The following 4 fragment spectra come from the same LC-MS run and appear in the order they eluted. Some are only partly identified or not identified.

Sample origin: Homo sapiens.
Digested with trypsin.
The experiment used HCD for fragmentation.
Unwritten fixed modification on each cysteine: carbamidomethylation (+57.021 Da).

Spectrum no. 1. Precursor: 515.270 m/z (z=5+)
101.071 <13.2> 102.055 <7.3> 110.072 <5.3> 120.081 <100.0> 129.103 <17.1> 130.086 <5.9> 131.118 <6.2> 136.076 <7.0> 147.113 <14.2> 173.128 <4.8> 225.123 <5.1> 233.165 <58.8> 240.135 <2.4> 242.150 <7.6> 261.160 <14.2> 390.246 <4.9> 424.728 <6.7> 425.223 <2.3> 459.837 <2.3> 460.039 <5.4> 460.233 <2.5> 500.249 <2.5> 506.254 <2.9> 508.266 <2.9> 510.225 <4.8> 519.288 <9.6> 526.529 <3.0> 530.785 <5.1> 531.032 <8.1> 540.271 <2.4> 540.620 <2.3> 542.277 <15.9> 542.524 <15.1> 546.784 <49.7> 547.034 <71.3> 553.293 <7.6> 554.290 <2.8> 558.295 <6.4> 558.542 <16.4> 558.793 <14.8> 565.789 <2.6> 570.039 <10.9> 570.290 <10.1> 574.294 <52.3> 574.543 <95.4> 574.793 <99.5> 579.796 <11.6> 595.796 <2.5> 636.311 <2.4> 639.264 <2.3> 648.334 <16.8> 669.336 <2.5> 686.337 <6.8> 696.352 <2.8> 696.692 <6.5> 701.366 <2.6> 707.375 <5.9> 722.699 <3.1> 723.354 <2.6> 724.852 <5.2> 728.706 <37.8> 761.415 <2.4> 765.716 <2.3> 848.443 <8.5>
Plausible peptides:
1. FLQPGSPRKPPM[Oxidation]DEKSLEESRK (90%)
Modifications: oxidation on M12 | Molecular formula: C111H182N32O36S | Monoisotopic mass: 2571.3115 Da | Order taken from the database: F1-L2, G5-D13, E14-K15, S20-R21
Matched peaks:
101.071 <13.2> [Imm-Q] 102.055 <7.3> [Imm-E] 110.072 <5.3> [unassigned] 120.081 <100.0> [Imm-F] 129.103 <17.1> [y_1-H2O] 130.086 <5.9> [y_1-NH3] 131.118 <6.2> [unassigned] 136.076 <7.0> [unassigned] 147.113 <14.2> [y_1] 173.128 <4.8> [unassigned] 225.123 <5.1> [unassigned] 233.165 <58.8> [a_2] 240.135 <2.4> [unassigned] 242.150 <7.6> [unassigned] 261.160 <14.2> [b_2] 390.246 <4.9> [y_3] 424.728 <6.7> [y_7^2] 425.223 <2.3> [unassigned] 459.837 <2.3> [unassigned] 460.039 <5.4> [unassigned] 460.233 <2.5> [unassigned] 500.249 <2.5> [unassigned] 506.254 <2.9> [unassigned] 508.266 <2.9> [unassigned] 510.225 <4.8> [unassigned] 519.288 <9.6> [y_4] 526.529 <3.0> [unassigned] 530.785 <5.1> [unassigned] 531.032 <8.1> [unassigned] 540.271 <2.4> [unassigned] 540.620 <2.3> [unassigned] 542.277 <15.9> [unassigned] 542.524 <15.1> [unassigned] 546.784 <49.7> [unassigned] 547.034 <71.3> [unassigned] 553.293 <7.6> [y_9^2] 554.290 <2.8> [unassigned] 558.295 <6.4> [unassigned] 558.542 <16.4> [unassigned] 558.793 <14.8> [unassigned] 565.789 <2.6> [unassigned] 570.039 <10.9> [unassigned] 570.290 <10.1> [unassigned] 574.294 <52.3> [unassigned] 574.543 <95.4> [unassigned] 574.793 <99.5> [unassigned] 579.796 <11.6> [unassigned] 595.796 <2.5> [unassigned] 636.311 <2.4> [unassigned] 639.264 <2.3> [unassigned] 648.334 <16.8> [y_5] 669.336 <2.5> [unassigned] 686.337 <6.8> [unassigned] 696.352 <2.8> [y_18^3] 696.692 <6.5> [y_18^3 isotope] 701.366 <2.6> [unassigned] 707.375 <5.9> [unassigned] 722.699 <3.1> [unassigned] 723.354 <2.6> [unassigned] 724.852 <5.2> [unassigned] 728.706 <37.8> [y_19^3] 761.415 <2.4> [y_6] 765.716 <2.3> [unassigned] 848.443 <8.5> [y_7]

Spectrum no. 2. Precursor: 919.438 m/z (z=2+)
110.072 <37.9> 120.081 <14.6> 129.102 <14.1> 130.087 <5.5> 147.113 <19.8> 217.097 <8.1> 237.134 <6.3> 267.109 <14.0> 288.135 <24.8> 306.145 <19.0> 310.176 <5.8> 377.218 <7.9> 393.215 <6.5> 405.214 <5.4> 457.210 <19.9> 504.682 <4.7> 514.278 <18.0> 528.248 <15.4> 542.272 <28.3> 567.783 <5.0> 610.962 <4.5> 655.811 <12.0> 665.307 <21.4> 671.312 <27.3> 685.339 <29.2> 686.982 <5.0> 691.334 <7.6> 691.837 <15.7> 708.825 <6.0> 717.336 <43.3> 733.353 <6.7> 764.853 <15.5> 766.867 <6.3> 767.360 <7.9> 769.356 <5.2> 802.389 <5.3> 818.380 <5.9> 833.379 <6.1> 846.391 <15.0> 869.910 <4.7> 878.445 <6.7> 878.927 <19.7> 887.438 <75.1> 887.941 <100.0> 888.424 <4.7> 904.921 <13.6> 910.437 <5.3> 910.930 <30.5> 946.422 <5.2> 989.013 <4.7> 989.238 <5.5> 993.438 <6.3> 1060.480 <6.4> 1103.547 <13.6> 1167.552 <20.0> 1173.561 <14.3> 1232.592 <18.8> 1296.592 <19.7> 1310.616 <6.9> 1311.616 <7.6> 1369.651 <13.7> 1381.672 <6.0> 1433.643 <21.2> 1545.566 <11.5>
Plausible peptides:
1. FSAVHEFQNLHAM[Oxidation]YK (99%)
Modifications: oxidation on M13 | Molecular formula: C84H120N22O23S | Monoisotopic mass: 1836.8617 Da | Order taken from the database: F1-S2, Q8-N9
Matched peaks:
110.072 <37.9> [Imm-H] 120.081 <14.6> [Imm-F] 129.102 <14.1> [y_1-H2O] 130.087 <5.5> [y_1-NH3] 147.113 <19.8> [y_1] 217.097 <8.1> [b_2-H2O] 237.134 <6.3> [int(VH)] 267.109 <14.0> [int(HE)] 288.135 <24.8> [b_3-H2O] 306.145 <19.0> [b_3] 310.176 <5.8> [y_2] 377.218 <7.9> [a_4] 393.215 <6.5> [y_3-CH4SO] 405.214 <5.4> [b_4] 457.210 <19.9> [y_3] 504.682 <4.7> [unassigned] 514.278 <18.0> [a_5] 528.248 <15.4> [y_4] 542.272 <28.3> [b_5] 567.783 <5.0> [unassigned] 610.962 <4.5> [unassigned] 655.811 <12.0> [b_11^2] 665.307 <21.4> [y_5] 671.312 <27.3> [b_6] 685.339 <29.2> [y_11-CH4SO^2] 686.982 <5.0> [unassigned] 691.334 <7.6> [b_12^2] 691.837 <15.7> [unassigned] 708.825 <6.0> [y_11-NH3^2] 717.336 <43.3> [y_11^2] 733.353 <6.7> [unassigned] 764.853 <15.5> [b_13^2] 766.867 <6.3> [y_12^2] 767.360 <7.9> [unassigned] 769.356 <5.2> [unassigned] 802.389 <5.3> [y_13^2] 818.380 <5.9> [b_7] 833.379 <6.1> [unassigned] 846.391 <15.0> [b_14^2] 869.910 <4.7> [unassigned] 878.445 <6.7> [unassigned] 878.927 <19.7> [unassigned] 887.438 <75.1> [prec-CH4SO^2] 887.941 <100.0> [prec-CH4SO^2 isotope] 888.424 <4.7> [unassigned] 904.921 <13.6> [unassigned] 910.437 <5.3> [prec-H2O^2] 910.930 <30.5> [prec-NH3^2] 946.422 <5.2> [unassigned] 989.013 <4.7> [unassigned] 989.238 <5.5> [unassigned] 993.438 <6.3> [unassigned] 1060.480 <6.4> [b_9] 1103.547 <13.6> [unassigned] 1167.552 <20.0> [y_9] 1173.561 <14.3> [b_10] 1232.592 <18.8> [unassigned] 1296.592 <19.7> [y_10] 1310.616 <6.9> [b_11] 1311.616 <7.6> [b_11 isotope] 1369.651 <13.7> [unassigned] 1381.672 <6.0> [b_12] 1433.643 <21.2> [y_11] 1545.566 <11.5> [unassigned]

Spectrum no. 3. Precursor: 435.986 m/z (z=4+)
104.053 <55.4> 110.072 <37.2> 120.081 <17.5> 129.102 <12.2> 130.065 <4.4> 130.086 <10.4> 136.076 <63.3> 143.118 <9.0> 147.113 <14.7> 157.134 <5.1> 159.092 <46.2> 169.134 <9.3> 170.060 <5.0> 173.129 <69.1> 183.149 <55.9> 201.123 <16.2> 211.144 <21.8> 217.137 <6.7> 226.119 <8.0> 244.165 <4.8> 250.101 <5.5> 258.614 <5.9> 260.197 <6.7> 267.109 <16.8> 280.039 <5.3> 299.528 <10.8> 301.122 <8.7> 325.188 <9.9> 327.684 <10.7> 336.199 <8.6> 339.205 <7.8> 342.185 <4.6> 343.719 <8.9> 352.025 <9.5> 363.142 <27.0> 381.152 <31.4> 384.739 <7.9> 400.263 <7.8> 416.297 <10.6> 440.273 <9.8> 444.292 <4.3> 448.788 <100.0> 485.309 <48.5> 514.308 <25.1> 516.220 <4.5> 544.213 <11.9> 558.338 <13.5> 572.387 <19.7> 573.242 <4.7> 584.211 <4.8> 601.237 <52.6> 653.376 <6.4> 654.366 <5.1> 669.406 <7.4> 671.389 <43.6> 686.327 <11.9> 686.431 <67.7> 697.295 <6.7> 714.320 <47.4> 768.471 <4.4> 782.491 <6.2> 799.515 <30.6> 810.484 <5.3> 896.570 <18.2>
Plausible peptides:
1. HENYGLMPLNGVLRK (99%)
Modifications: none | Molecular formula: C77H125N23O21S | Monoisotopic mass: 1739.9141 Da | Order taken from the database: H1-E2, G11-V12, L13-R14
Matched peaks:
104.053 <55.4> [Imm-M] 110.072 <37.2> [Imm-H] 120.081 <17.5> [unassigned] 129.102 <12.2> [y_1-H2O] 130.065 <4.4> [unassigned] 130.086 <10.4> [y_1-NH3] 136.076 <63.3> [Imm-Y] 143.118 <9.0> [unassigned] 147.113 <14.7> [y_1] 157.134 <5.1> [unassigned] 159.092 <46.2> [unassigned] 169.134 <9.3> [unassigned] 170.060 <5.0> [unassigned] 173.129 <69.1> [unassigned] 183.149 <55.9> [int(PL-CO)] 201.123 <16.2> [unassigned] 211.144 <21.8> [int(PL)] 217.137 <6.7> [unassigned] 226.119 <8.0> [unassigned] 244.165 <4.8> [unassigned] 250.101 <5.5> [unassigned] 258.614 <5.9> [unassigned] 260.197 <6.7> [unassigned] 267.109 <16.8> [b_2] 280.039 <5.3> [unassigned] 299.528 <10.8> [y_8^3] 301.122 <8.7> [b_5^2] 325.188 <9.9> [int(PLN)] 327.684 <10.7> [unassigned] 336.199 <8.6> [unassigned] 339.205 <7.8> [unassigned] 342.185 <4.6> [int(LMP)] 343.719 <8.9> [y_6^2] 352.025 <9.5> [unassigned] 363.142 <27.0> [b_3-H2O] 381.152 <31.4> [b_3] 384.739 <7.9> [unassigned] 400.263 <7.8> [y_7^2] 416.297 <10.6> [y_3] 440.273 <9.8> [y_8-NH3^2] 444.292 <4.3> [unassigned] 448.788 <100.0> [y_8^2] 485.309 <48.5> [unassigned] 514.308 <25.1> [y_9^2] 516.220 <4.5> [a_4] 544.213 <11.9> [b_4] 558.338 <13.5> [unassigned] 572.387 <19.7> [y_5] 573.242 <4.7> [a_5] 584.211 <4.8> [b_5-NH3] 601.237 <52.6> [b_5] 653.376 <6.4> [unassigned] 654.366 <5.1> [unassigned] 669.406 <7.4> [y_6-NH3] 671.389 <43.6> [unassigned] 686.327 <11.9> [a_6] 686.431 <67.7> [y_6] 697.295 <6.7> [b_6-NH3] 714.320 <47.4> [b_6] 768.471 <4.4> [unassigned] 782.491 <6.2> [y_7-NH3] 799.515 <30.6> [y_7] 810.484 <5.3> [unassigned] 896.570 <18.2> [y_8]

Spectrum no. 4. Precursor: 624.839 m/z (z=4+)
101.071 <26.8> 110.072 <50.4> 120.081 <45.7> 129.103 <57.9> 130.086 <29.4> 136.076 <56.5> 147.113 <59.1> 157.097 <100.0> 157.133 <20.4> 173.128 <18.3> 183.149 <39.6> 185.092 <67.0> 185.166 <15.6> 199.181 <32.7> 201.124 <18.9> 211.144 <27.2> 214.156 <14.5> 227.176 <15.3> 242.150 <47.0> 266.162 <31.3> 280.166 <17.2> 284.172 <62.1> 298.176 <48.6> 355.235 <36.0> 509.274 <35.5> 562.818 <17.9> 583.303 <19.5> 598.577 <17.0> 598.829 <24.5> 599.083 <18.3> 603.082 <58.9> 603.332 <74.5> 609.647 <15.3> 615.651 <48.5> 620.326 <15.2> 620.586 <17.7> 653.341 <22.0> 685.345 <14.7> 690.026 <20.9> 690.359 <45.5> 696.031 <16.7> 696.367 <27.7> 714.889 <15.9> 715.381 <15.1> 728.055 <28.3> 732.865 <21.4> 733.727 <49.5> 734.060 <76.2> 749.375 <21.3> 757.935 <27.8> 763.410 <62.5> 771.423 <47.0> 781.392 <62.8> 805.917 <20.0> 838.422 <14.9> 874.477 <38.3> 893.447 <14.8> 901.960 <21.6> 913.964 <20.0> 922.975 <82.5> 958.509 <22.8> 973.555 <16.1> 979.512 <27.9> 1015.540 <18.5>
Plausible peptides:
1. SPLLQLPHIEEDNLRRVSN[Deamidated]HK (80%)
2. SPLLQLPHIEEDN[Deamidated]LRRVSNHK (20%)
Matched peaks (first sequence):
101.071 <26.8> [Imm-Q] 110.072 <50.4> [Imm-H] 120.081 <45.7> [unassigned] 129.103 <57.9> [y_1-H2O] 130.086 <29.4> [y_1-NH3] 136.076 <56.5> [unassigned] 147.113 <59.1> [y_1] 157.097 <100.0> [a_2] 157.133 <20.4> [unassigned] 173.128 <18.3> [unassigned] 183.149 <39.6> [unassigned] 185.092 <67.0> [b_2] 185.166 <15.6> [unassigned] 199.181 <32.7> [unassigned] 201.124 <18.9> [unassigned] 211.144 <27.2> [unassigned] 214.156 <14.5> [unassigned] 227.176 <15.3> [unassigned] 242.150 <47.0> [unassigned] 266.162 <31.3> [y_2-H2O] 280.166 <17.2> [b_3-H2O] 284.172 <62.1> [y_2] 298.176 <48.6> [b_3] 355.235 <36.0> [int(LLQ)] 509.274 <35.5> [unassigned] 562.818 <17.9> [y_9^2] 583.303 <19.5> [y_14^3] 598.577 <17.0> [unassigned] 598.829 <24.5> [unassigned] 599.083 <18.3> [unassigned] 603.082 <58.9> [y_20^4] 603.332 <74.5> [y_20^4 isotope] 609.647 <15.3> [unassigned] 615.651 <48.5> [y_15^3] 620.326 <15.2> [y_10^2] 620.586 <17.7> [prec-NH3^4] 653.341 <22.0> [y_16^3] 685.345 <14.7> [unassigned] 690.026 <20.9> [unassigned] 690.359 <45.5> [unassigned] 696.031 <16.7> [y_17^3] 696.367 <27.7> [y_17^3 isotope] 714.889 <15.9> [unassigned] 715.381 <15.1> [unassigned] 728.055 <28.3> [unassigned] 732.865 <21.4> [unassigned] 733.727 <49.5> [y_18^3] 734.060 <76.2> [y_18^3 isotope] 749.375 <21.3> [y_12^2] 757.935 <27.8> [unassigned] 763.410 <62.5> [unassigned] 771.423 <47.0> [y_19^3] 781.392 <62.8> [unassigned] 805.917 <20.0> [y_13^2] 838.422 <14.9> [unassigned] 874.477 <38.3> [unassigned] 893.447 <14.8> [unassigned] 901.960 <21.6> [unassigned] 913.964 <20.0> [y_15-H2O^2] 922.975 <82.5> [y_15^2] 958.509 <22.8> [unassigned] 973.555 <16.1> [unassigned] 979.512 <27.9> [y_16^2] 1015.540 <18.5> [unassigned]